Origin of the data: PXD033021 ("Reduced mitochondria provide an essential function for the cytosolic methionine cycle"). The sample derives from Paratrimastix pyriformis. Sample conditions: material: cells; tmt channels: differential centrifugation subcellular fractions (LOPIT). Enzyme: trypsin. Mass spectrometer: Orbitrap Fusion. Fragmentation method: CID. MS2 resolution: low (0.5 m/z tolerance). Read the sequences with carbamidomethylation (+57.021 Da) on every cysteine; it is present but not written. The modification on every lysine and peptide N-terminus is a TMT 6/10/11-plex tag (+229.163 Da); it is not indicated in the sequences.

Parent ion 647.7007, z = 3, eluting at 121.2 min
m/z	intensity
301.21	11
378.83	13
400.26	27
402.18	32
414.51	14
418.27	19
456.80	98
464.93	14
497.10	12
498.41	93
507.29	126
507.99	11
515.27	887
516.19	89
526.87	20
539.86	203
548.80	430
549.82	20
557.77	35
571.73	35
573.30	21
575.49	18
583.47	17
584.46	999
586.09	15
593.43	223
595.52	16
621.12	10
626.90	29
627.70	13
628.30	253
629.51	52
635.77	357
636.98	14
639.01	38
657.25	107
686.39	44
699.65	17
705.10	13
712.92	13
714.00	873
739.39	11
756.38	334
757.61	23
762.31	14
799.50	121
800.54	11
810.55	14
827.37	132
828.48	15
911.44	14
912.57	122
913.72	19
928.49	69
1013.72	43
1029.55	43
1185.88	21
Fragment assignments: 515.27 [y4], 628.30 [y5 +I], 756.38 [y6 +Q], 827.37 [y7 +A], 928.49 [y8 +T], 1029.55 [y9 +T], 571.73 [y10(2+) +I], 573.30 [b3 +EVD], 686.39 [b4 +I], 799.50 [b5 +I], 912.57 [b6 +I], 1013.72 [b7 +T], 507.29 [b7(2+)], 557.77 [b8(2+) +T], 1185.88 [b9 +A], 593.43 [b9(2+)], 657.25 [b10(2+) +Q], 714.00 [b11(2+) +I], 498.41 [b7-H2O(2+)], 548.80 [b8-H2O(2+)], 584.46 [b9-H2O(2+)], 516.19 [y4 isotope], 800.54 [b5 isotope], 828.48 [y7 isotope], 913.72 [b6 isotope]
Potential peptides:
1. EVDIIITTAQIPNQ(+0.98)R (75%)
2. EVDIIITTAQIPN(+0.98)QR (25%)
From protein: NAD(P) transhydrogenase, mitochondrial (PAPYR_8461, B0F474)
Taxon: Paratrimastix pyriformis
Observed mass: 1940.080 Da